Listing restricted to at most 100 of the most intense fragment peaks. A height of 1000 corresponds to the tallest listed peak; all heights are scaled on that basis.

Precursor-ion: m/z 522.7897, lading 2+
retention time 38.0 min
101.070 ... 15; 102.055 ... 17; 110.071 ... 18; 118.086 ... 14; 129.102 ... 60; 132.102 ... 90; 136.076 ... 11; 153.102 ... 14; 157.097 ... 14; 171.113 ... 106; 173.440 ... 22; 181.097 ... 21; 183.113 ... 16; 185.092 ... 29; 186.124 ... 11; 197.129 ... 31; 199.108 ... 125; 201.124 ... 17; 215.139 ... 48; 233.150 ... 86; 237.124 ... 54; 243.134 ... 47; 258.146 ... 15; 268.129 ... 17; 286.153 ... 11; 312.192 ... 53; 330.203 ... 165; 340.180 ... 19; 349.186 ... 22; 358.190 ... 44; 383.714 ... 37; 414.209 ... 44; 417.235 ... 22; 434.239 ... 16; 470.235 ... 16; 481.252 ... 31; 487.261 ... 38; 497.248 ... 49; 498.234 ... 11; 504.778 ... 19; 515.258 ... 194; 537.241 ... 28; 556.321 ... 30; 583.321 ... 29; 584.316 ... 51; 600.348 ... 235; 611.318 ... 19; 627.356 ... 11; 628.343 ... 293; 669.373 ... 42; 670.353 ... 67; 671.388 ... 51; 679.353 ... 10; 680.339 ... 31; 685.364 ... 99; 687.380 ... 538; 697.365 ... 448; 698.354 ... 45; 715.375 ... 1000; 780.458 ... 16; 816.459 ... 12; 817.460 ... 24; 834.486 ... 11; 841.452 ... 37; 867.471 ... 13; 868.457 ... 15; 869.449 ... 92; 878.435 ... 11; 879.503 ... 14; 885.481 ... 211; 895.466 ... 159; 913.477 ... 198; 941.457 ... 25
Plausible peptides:
1) REQTLSPTI (99%)
Mods: none; Precursor error: +3.6 ppm; Matched intensity: 79%; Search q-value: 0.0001; Observed mass: 1043.565 Da; Stretches of unproven order: R1-E2
Matched peaks: 715.375 -> b_6 | 687.380 -> a_6 | 697.365 -> b_6-H2O | 628.343 -> b_5 | 600.348 -> a_5 | 885.481 -> a_8 | 913.477 -> b_8 | 515.258 -> b_4 | 330.203 -> y_3 | 895.466 -> b_8-H2O | 199.108 -> internal PT | 171.113 -> internal PT-CO | 132.102 -> y_1 | 233.150 -> y_2 | 312.192 -> y_3-H2O | 497.248 -> b_4-H2O | 215.139 -> y_2-H2O | 698.354 -> b_6-NH3 | 358.190 -> b_6++ | 414.209 -> b_3 | 487.261 -> a_4 | 185.092 -> internal SP | 349.186 -> b_6-H2O++ | 417.235 -> y_4 | 181.097 -> internal PT-H2O | 611.318 -> b_5-NH3 | 102.055 -> immonium E | 201.124 -> internal LS | 183.113 -> internal LS-H2O | 101.070 -> immonium Q | 157.097 -> internal SP-CO | 498.234 -> b_4-NH3 | 286.153 -> b_2

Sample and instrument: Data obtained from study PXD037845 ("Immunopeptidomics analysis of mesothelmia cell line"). The material is from Homo sapiens. These are peptides measured without any protease digest. Analysis was carried out on Orbitrap Fusion.